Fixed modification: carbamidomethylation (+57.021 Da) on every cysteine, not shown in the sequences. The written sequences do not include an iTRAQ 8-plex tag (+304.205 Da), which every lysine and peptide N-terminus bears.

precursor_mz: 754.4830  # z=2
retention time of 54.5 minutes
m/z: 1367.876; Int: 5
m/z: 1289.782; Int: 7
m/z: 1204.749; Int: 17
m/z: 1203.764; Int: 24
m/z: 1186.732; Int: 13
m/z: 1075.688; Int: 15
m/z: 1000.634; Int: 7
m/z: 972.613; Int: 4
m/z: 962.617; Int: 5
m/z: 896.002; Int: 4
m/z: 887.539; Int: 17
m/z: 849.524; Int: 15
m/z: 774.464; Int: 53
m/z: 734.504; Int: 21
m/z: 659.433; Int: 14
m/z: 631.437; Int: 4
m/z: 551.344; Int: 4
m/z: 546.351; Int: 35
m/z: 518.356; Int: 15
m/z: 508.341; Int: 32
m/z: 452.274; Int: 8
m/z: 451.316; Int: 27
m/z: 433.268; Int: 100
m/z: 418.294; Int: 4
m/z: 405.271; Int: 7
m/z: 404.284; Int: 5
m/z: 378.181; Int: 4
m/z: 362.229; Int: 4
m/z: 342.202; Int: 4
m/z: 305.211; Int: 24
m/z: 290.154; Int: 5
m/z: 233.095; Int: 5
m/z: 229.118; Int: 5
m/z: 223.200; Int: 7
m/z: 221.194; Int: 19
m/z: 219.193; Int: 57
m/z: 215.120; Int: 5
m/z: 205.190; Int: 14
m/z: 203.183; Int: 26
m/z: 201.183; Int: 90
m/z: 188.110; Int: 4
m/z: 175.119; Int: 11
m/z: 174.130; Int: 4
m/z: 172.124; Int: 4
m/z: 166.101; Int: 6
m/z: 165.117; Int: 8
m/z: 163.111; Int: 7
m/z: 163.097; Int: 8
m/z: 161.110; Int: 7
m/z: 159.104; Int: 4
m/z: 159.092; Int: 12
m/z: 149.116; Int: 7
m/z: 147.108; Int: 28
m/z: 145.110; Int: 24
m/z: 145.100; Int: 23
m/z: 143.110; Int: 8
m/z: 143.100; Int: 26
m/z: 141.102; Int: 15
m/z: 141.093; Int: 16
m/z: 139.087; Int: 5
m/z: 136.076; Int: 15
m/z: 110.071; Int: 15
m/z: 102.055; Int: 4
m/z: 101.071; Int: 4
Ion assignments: [(451.32, "y1+"), (508.34, "y2+"), (734.50, "y4+"), (849.52, "y5+"), (962.62, "y6+"), (1075.69, "y7+"), (433.27, "b1+"), (546.35, "b2+"), (659.43, "b3+"), (774.46, "b4+"), (887.54, "b5+"), (1000.63, "b6+"), (405.27, "a1+"), (518.36, "a2+"), (631.44, "a3+"), (342.20, "int(LID)"), (101.07, "Q immonium"), (305.21, "tag ion")]
Possible peptides:
- QLIDLLGK | 99%
Mods: only the fixed ones; Precursor error: -5.3 ppm; Share of listed intensity explained: 40%; Cleavages seen: 7 of 7; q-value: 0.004; Source protein: PCI domain-containing protein (PCOR1329_LOCUS64424, A0ABN9W960); Protein positions: 12-19; Order not shown by the fragments: none

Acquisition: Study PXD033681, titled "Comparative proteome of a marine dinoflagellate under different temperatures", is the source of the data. The sample comes from Prorocentrum donghaiense. Conditions of this sample: material: cells; medium: K medium in filtered seawater (30 psu); itraq mix: 19, 22, 25 and 28 °C, two biological replicates each. For digestion, trypsin was used. Fragmentation: HCD; instrument: Q Exactive.